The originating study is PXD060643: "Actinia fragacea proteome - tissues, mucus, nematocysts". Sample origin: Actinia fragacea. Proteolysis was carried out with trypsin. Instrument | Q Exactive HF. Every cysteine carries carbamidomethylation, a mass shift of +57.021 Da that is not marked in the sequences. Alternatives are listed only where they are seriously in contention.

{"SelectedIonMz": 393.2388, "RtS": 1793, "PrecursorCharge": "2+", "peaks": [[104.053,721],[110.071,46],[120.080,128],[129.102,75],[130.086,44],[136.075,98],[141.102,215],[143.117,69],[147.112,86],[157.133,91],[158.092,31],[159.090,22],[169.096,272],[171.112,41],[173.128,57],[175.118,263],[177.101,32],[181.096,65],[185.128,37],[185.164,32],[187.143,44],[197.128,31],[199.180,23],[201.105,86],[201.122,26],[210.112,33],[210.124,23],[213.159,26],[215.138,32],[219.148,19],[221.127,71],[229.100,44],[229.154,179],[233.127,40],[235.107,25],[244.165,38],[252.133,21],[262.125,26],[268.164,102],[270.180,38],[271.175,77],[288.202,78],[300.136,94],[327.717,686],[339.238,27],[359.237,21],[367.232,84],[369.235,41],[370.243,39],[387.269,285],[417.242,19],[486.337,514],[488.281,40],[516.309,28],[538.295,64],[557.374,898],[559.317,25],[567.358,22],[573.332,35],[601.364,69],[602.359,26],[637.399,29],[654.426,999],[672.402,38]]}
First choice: MPAVVIR
Probability correct: 0.99
Monoisotopic mass: 784.4629 Da; Error: +0.1 ppm; Share of listed intensity explained: 75%; Backbone bonds with an ion: 6 of 6; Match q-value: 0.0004; Cleavage: one end was not made by the enzyme; Residues whose order the peaks leave open: none
Peak labels: 654.43 is y6+, 557.37 is y5+, 104.05 is imm. M, 327.72 is y6++, 486.34 is y4+, 387.27 is y3+, 169.10 is int PA, 175.12 is y1+, 141.10 is int PA-CO, 268.16 is int PAV, 300.14 is b3+, 201.11 is a2+, 367.23 is int PAVV, 288.20 is y2+, 271.18 is y2-NH3+, 143.12 is int AV-CO, 229.10 is b2+, 171.11 is int AV, 370.24 is y3-NH3+, 270.18 is int AVV, 185.16 is int VI-CO, 158.09 is y1-NH3+, 637.40 is y6-NH3+, 213.16 is int VI